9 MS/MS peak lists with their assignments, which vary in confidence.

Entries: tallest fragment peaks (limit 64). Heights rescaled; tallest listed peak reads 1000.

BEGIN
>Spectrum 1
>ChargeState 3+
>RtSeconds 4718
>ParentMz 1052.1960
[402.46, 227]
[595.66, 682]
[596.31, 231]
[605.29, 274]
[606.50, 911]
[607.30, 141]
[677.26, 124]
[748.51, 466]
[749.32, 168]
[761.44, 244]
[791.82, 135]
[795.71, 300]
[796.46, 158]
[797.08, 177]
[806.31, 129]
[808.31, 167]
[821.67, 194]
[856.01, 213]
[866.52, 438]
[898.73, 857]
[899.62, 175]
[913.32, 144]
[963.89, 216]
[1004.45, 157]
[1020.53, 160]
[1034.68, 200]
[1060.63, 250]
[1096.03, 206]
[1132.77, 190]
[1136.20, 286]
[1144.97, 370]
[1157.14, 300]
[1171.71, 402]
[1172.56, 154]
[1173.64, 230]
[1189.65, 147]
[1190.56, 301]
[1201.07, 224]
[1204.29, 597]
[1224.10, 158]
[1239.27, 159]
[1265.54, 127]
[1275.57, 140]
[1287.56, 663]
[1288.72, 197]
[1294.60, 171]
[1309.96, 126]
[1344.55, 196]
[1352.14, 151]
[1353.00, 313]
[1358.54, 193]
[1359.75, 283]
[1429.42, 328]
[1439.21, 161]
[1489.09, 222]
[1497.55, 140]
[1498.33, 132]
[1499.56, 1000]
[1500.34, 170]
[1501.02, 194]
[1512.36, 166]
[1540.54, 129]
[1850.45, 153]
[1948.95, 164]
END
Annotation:
795.71	y4
866.52	y5
1060.63	y7
1358.54	y10
808.31	y13 2+
1096.03	y18 2+
1239.27	y21 2+
1359.75	y24 2+
606.50	b3
677.26	b4
748.51	b5
1190.56	b9
806.31	b13 2+
898.73	b15 2+
1144.97	b20 2+
1352.14	b24 2+
1173.64	b9-NH3
761.44	b12-H2O 2+
797.08	b13-H2O 2+ or y20-H2O 3+
1287.56	y9 or b23 2+
749.32	b5 M+1
Interpretation: [TMTpro]-MVAAATNNLC[Methylthio]EAANAAVQGHASQEK[TMTpro] as its M+1 isotope
Chance of being right: 0.80
Alternatives: [TMTpro]-MVAAATNNLC[Methylthio]EAANAAVQ[Deamidated]GHASQEK[TMTpro] - 0.05

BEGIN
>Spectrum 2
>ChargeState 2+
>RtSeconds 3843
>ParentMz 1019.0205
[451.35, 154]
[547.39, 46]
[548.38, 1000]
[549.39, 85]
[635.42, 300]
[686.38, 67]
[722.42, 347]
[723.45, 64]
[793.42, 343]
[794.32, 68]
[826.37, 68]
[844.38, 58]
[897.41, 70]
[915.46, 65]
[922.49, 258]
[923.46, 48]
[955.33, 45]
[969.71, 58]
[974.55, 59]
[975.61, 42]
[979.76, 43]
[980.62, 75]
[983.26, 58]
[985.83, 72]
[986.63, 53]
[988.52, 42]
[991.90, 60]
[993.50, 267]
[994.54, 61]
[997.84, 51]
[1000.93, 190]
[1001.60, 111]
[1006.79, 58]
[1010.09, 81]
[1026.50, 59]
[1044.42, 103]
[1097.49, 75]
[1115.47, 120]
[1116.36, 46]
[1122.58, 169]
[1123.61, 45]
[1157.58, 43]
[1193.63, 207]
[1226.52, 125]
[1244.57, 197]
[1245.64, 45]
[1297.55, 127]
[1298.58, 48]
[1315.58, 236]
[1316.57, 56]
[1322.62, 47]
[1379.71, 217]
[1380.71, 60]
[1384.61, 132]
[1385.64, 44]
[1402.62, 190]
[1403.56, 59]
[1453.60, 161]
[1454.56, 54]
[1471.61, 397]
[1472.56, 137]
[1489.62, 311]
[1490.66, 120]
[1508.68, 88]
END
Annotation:
451.35	y1
548.38	y2
635.42	y3
722.42	y4
793.42	y5
922.49	y6
993.50	y7
1122.58	y8
1193.63	y9
1322.62	y10
1379.71	y11
1508.68	y12
844.38	b9
915.46	b10
1044.42	b11
1115.47	b12
1244.57	b13
1315.58	b14
1402.62	b15
1489.62	b16
826.37	b9-H2O
897.41	b10-H2O
1026.50	b11-H2O
1097.49	b12-H2O
1226.52	b13-H2O
1297.55	b14-H2O
1384.61	b15-H2O
1471.61	b16-H2O
1010.09	prec-H2O 2+
549.39	y2 M+1
723.45	y4 M+1
794.32	y5 M+1
923.46	y6 M+1
994.54	y7 M+1
1116.36	b12 M+1
1123.61	y8 M+1
1245.64	b13 M+1
1316.57	b14 M+1
1380.71	y11 M+1
1403.56	b15 M+1
1472.56	b16-H2O M+1
1490.66	b16 M+1
Interpretation: ASLGSLEGEAEAEASSPK[TMTpro]
Chance of being right: 0.99
Chemical formula: C79[13C]7H142N20[15N]2O34
Calculated monoisotopic mass: 2036.0234 Da
Residues the ladder does not order: A1-L6

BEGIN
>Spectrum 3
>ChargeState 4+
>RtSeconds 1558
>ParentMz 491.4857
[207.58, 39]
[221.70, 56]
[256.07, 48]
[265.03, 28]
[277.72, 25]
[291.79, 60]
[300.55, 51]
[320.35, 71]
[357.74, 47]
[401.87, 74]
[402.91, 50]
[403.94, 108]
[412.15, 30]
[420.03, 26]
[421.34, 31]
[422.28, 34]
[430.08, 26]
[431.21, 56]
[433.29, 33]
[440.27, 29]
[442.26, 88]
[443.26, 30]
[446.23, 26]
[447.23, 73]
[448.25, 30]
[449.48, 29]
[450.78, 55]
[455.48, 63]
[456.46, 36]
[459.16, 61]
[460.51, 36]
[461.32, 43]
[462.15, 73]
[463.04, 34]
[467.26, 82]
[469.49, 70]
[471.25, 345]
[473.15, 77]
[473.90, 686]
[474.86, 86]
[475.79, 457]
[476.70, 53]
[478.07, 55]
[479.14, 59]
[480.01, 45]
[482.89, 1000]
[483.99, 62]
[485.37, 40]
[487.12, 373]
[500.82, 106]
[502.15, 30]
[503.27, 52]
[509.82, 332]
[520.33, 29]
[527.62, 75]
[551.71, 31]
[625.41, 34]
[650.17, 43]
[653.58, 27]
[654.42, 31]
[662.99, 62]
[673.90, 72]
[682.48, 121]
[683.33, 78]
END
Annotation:
682.48	y11 2+
442.26	b1
487.12	prec-H2O 4+
443.26	b1 M+1
Interpretation: [TMTpro]-HSANM[Oxidation]NFSN[Deamidated]HNNVR
Chance of being right: 0.45
Alternatives: [TMTpro]-HSANM[Oxidation]N[Deamidated]FSNHNNVR - 0.20; [TMTpro]-HSANM[Oxidation]NFSNHN[Deamidated]NVR - 0.15; [TMTpro]-HSANM[Oxidation]NFSNHNN[Deamidated]VR - 0.10

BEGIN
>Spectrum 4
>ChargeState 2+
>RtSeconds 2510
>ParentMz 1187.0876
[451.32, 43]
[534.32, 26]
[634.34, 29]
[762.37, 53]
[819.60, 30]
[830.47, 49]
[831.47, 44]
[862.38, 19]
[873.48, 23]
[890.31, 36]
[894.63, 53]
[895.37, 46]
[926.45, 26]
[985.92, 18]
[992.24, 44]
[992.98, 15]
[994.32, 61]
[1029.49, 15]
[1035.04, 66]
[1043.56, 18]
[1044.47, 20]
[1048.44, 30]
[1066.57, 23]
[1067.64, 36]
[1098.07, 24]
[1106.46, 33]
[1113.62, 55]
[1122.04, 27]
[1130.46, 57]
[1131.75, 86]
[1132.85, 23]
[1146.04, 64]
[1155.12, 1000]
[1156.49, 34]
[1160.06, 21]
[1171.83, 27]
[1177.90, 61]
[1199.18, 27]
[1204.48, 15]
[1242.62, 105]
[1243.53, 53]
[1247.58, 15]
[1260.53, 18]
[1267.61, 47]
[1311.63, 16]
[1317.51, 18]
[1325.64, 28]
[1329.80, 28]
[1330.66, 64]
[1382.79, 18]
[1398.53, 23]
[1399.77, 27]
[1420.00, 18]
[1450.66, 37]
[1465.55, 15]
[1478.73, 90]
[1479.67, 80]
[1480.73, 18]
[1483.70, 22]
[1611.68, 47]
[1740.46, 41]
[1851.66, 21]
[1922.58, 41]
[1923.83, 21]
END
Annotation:
451.32	y1
894.63	y5
1043.56	y6
1130.46	y7
1267.61	y8
634.34	y8 2+
762.37	b4
819.60	b5
890.31	b6
1048.44	b8
1242.62	b10
1329.80	b11
1478.73	b12
1113.62	y7-NH3
873.48	b6-NH3
1311.63	b11-H2O
1450.66	a12
1243.53	b10 M+1
1479.67	b12 M+1
Interpretation: [TMTpro]-SLQEGATGGHSC[Methylthio]PQAM[Oxidation]K[TMTpro] as its M+1 isotope
Chance of being right: 0.80
Alternatives: [TMTpro]-SLQEGATGGHSC[Methylthio]PQ[Deamidated]AM[Oxidation]K[TMTpro] - 0.15

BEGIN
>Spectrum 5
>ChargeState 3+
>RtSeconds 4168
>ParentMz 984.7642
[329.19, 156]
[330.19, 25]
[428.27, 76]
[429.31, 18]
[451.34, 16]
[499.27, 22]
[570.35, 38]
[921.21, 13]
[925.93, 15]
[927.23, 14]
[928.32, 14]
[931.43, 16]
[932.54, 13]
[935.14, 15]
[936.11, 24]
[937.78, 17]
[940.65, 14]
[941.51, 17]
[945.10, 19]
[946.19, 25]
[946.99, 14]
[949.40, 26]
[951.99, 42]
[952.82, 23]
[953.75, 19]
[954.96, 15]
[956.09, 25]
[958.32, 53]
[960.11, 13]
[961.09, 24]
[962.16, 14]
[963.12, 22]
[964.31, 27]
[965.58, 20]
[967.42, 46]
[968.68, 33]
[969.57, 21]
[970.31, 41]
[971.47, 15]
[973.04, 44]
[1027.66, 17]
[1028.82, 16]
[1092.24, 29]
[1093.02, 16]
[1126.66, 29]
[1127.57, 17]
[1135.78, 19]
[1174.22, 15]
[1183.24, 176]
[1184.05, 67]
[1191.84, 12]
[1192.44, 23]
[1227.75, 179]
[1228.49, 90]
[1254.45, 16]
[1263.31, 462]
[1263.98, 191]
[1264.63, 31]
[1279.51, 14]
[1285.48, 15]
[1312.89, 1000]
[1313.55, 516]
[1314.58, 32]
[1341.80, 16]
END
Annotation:
329.19	y3
428.27	y4
499.27	y5
570.35	y6
963.12	b13 2+
1092.24	b15 2+
1227.75	b18 2+
1263.31	b19 2+
1312.89	b20 2+
1126.66	b16-H2O 2+
1183.24	b17-H2O 2+
1263.98	b20-H3PO4 2+
429.31	y4 M+1
Interpretation: [TMTpro]-IMEETS[Phospho]GM[Oxidation]EEEEEEESIAAVPGR
Chance of being right: 0.35
Alternatives: [TMTpro]-IM[Oxidation]EET[Phospho]SGMEEEEEEESIAAVPGR - 0.30; [TMTpro]-IMEET[Phospho]SGM[Oxidation]EEEEEEESIAAVPGR - 0.15

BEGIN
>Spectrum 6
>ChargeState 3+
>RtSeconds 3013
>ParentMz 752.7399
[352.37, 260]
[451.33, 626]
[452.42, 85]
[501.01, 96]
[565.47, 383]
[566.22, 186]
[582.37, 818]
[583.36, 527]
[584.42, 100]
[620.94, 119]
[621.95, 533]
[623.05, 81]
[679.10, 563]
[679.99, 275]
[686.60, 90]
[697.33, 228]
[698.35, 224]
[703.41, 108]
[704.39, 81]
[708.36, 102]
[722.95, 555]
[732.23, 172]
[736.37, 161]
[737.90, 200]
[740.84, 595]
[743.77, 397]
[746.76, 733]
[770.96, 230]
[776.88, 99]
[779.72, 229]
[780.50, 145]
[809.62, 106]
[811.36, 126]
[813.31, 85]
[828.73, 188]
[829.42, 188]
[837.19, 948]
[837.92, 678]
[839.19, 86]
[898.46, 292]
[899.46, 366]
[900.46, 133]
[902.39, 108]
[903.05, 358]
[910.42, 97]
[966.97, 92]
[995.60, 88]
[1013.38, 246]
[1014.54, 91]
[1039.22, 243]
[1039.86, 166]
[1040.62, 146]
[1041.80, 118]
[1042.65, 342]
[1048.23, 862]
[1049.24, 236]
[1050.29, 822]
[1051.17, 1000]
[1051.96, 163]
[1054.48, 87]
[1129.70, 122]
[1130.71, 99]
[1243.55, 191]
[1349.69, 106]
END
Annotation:
451.33	y1
582.37	y2
697.33	y3
811.36	y4
898.46	y5
1013.38	y6
776.88	y11 2+
703.41	b3
352.37	b3 2+
501.01	b6 2+
1129.70	b7
565.47	b7 2+
621.95	b8 2+
722.95	b10 2+
837.19	b12 2+
903.05	b13 2+
770.96	b11-H2O 2+
746.76	prec-H2O 3+
452.42	y1 M+1
1014.54	y6 M+1
1130.71	b7 M+1
Interpretation: [TMTpro]-RIEPAEELN[Deamidated]SNDMK[TMTpro] as its M+1 isotope
Chance of being right: 0.45
Alternatives: [TMTpro]-RIEPAEELNSNDMK[TMTpro] as its M+2 isotope - 0.40

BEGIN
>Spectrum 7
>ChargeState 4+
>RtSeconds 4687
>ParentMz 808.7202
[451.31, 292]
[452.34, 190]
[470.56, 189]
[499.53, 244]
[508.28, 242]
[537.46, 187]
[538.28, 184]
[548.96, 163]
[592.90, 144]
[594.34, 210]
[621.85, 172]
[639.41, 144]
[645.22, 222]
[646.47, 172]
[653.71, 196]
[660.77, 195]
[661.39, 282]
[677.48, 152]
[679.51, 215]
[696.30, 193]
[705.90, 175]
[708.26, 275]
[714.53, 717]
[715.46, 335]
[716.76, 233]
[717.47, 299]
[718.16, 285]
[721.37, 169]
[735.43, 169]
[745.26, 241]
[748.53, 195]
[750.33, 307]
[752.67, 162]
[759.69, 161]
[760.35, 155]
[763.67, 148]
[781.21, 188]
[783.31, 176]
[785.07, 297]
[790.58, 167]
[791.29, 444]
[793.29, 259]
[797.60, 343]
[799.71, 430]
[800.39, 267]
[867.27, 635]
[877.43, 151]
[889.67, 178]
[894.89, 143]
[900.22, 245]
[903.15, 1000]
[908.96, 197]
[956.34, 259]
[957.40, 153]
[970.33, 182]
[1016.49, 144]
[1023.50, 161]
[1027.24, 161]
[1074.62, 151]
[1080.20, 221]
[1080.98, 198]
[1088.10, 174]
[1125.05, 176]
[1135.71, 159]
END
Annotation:
451.31	y1
508.28	y2
645.22	y3
760.35	y4
714.53	y10 2+
750.33	y11 2+
499.53	b3 2+
717.47	b7 2+
867.27	b10 2+
1080.20	b14 2+
797.60	y12-H2O 2+
Interpretation: [TMTpro]-FLK[TMTpro]PLLIGELAPEEPSQDHGK[TMTpro] as its M+1 isotope
Chance of being right: 0.55
Alternatives: [TMTpro]-FLK[TMTpro]PLLIGELAPEEPSQ[Deamidated]DHGK[TMTpro] - 0.30

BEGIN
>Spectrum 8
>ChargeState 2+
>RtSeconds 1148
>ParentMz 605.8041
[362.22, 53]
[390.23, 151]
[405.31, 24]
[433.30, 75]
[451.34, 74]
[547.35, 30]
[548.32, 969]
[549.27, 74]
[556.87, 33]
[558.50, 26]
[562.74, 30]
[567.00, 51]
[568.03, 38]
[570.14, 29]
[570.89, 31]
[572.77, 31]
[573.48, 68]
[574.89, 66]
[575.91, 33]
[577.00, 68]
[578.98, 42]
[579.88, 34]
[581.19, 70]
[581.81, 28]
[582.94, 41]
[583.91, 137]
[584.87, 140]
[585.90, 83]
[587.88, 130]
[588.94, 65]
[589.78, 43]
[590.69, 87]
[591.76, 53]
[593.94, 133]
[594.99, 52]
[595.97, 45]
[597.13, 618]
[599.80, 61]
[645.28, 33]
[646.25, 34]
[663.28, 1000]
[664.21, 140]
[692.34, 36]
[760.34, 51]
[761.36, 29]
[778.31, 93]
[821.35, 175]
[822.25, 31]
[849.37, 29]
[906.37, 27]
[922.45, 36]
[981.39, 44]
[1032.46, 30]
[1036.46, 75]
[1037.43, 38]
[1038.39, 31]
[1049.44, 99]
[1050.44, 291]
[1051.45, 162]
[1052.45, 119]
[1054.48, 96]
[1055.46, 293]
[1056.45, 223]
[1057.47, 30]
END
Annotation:
390.23	y3
663.28	y6
778.31	y7
849.37	y8
362.22	b1
433.30	b2
548.32	b3
692.34	b5
821.35	b6
922.45	b7
1036.46	b8
645.28	y6-H2O
646.25	y6-NH3
760.34	y7-H2O
405.31	a2
597.13	prec-H2O 2+
549.27	b3 M+1
664.21	y6 M+1
822.25	b6 M+1
1037.43	b8 M+1
Interpretation: [TMTpro]-GAN[Deamidated]GSETNR
Chance of being right: 0.99
Chemical formula: C41[13C]7H80N14[15N]2O20
Calculated monoisotopic mass: 1209.5910 Da
Residues the ladder does not order: G4-S5

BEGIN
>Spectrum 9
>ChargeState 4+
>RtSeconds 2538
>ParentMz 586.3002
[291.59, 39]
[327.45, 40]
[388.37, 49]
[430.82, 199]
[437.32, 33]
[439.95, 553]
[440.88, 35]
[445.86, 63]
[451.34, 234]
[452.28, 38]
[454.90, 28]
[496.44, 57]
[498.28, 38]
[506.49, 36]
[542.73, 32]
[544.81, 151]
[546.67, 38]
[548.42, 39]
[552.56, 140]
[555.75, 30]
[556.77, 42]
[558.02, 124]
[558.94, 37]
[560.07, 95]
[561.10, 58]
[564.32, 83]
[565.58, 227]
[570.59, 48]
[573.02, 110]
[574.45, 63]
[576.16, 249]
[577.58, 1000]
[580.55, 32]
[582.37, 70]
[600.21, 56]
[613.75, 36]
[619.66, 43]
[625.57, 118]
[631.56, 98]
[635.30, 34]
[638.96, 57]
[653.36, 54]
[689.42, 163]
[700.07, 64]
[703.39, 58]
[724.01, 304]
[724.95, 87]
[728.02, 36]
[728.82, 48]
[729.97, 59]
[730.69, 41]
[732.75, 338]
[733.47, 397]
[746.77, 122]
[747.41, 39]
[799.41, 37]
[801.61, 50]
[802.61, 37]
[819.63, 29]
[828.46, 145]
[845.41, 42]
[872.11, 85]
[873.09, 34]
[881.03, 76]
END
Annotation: no assignments
Interpretation: none found

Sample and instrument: Organism of origin: Homo sapiens. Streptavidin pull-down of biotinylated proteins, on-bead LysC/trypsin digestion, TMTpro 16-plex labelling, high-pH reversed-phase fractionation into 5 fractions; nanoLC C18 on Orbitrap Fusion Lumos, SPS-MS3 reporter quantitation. Sample details: strain: neuroblastoma cell line expressing inducible ALK-BirA*; material: cells; extract: streptavidin pull-down of biotinylated proteins. Proteolysis: trypsin. The mass spectrometer used was Orbitrap Fusion Lumos, with CID as the fragmentation method. The fragment scans are low resolution (about ±0.5 m/z).